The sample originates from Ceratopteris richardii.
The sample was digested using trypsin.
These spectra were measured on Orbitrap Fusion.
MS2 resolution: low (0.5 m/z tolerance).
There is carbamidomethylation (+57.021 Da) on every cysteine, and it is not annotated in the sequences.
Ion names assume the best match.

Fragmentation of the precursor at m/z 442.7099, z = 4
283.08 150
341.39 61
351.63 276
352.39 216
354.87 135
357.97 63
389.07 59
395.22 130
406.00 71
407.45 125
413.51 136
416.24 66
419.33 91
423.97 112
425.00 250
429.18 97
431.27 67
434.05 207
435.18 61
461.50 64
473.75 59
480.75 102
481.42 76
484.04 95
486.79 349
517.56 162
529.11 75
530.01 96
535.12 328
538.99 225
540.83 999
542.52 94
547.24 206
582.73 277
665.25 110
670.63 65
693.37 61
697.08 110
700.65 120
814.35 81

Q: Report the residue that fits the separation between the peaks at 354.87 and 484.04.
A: The gap amounts to 129.17; the matching residue is glutamate (E) at residue mass 129.04.

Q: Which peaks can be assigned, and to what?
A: 283.08 a2 | 354.87 y3 | 357.97 y9³⁺ | 407.45 y7²⁺ | 413.51 b6²⁺ | 484.04 y4 | 486.79 y12³⁺ | 517.56 b12³⁺ | 540.83 y13³⁺ | 665.25 y11²⁺ | 697.08 b5 | 814.35 y7

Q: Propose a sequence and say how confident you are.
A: FYKEEEKNESEHAK (confidence 99%)

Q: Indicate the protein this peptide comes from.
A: Phosphoglycerate kinase (KP509_10G078900, A0A8T2TYZ2), residues 217 to 230.

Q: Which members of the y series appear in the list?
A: y3, y4, y7, y9, y11, y12 and y13.

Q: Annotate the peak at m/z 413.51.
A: mz=413.51; ion=b6²⁺; description=the first 6 residues (FYKEEE), charge 2+